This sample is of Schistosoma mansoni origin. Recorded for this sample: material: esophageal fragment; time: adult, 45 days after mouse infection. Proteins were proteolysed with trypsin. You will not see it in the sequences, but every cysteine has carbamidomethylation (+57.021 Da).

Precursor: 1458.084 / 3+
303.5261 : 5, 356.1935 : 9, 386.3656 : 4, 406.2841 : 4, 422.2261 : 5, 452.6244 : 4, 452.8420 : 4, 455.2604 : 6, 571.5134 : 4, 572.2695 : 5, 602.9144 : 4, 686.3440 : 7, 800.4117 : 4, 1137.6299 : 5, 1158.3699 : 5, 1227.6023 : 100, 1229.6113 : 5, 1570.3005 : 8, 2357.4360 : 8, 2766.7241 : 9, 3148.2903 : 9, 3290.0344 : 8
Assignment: QNIVILEVNNPSEQILNESQIIISNDNIPTTELTYTSSK
Est. probability: 0.60
Measured neutral mass: 4371.230 Da
Fragment ions:
* 1227.6023 = y11
* 356.1935 = b3
* 686.3440 = y6
* 455.2604 = b4
* 1137.6299 = b10
* 422.2261 = y4